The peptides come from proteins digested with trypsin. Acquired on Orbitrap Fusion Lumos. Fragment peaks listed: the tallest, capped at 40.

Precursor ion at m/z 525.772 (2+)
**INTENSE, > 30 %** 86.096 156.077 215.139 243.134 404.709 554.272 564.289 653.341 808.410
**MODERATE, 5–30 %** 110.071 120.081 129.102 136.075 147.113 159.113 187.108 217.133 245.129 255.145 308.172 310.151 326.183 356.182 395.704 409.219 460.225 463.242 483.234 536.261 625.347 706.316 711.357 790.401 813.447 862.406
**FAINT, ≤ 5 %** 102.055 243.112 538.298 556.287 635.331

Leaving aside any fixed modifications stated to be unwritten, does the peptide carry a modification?
No, none.

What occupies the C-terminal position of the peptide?
Residue: histidine (H).

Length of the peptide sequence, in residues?
9 residues in total.

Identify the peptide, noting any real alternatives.
IEPFTHAVH
Conf.: 99%
Close rivals: -

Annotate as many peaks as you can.
86.10 L/I immonium, 102.06 E immonium, 110.07 H immonium, 120.08 F immonium, 156.08 y(1), 215.14 a(2), 217.13 int(PF-CO), 243.13 b(2), 245.13 int(PF), 255.15 y(2), 308.17 y(3)-H2O, 310.15 int(THA), 326.18 y(3), 356.18 y(6)(2+), 395.70 y(7)-H2O(2+), 404.71 y(7)(2+), 409.22 int(THAV), 460.23 y(8)-H2O(2+), 463.24 y(4), 483.23 int(PFTH), 554.27 int(PFTHA), 564.29 y(5), 653.34 int(PFTHAV), 711.36 y(6), 790.40 y(7)-H2O, 808.41 y(7)

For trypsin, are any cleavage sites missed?
None were missed.

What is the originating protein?
Histidine ammonia-lyase (hutH, A0A2A6EE89), residues 234 to 242; the same sequence is also encoded elsewhere (other genes: 2).